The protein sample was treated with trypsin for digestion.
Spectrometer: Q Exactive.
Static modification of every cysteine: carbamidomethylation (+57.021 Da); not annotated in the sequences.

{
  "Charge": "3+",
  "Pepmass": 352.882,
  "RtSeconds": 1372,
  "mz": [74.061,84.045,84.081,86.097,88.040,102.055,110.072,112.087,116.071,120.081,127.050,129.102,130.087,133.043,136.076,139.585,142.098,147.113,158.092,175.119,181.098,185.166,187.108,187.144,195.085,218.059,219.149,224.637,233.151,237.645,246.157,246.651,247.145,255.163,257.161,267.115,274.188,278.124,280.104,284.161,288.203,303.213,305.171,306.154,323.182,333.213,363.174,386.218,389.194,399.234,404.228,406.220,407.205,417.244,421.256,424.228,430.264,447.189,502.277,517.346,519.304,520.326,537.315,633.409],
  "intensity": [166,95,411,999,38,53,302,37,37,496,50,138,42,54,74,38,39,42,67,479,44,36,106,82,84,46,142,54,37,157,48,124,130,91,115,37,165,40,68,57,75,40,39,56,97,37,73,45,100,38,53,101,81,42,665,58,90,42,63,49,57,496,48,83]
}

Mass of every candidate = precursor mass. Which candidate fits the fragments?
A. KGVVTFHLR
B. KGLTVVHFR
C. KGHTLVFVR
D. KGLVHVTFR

KGHTLVFVR, option C.

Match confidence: confident, 99%
Peak identities:
mz,ion
175.119,y(1)
274.188,y(2)
421.256,y(3)
520.326,y(4)
633.409,y(5)
323.182,b(3)
424.228,b(4)
537.315,b(5)
158.092,y(1)-17
257.161,y(2)-17
404.228,y(3)-17
305.171,b(3)-18
306.154,b(3)-17
406.220,b(4)-18
407.205,b(4)-17
519.304,b(5)-18
219.149,internal VF-28
247.145,internal VF
74.061,immonium T
84.081,immonium K-17
86.097,immonium L/I
110.072,immonium H
112.087,immonium R-17
120.081,immonium F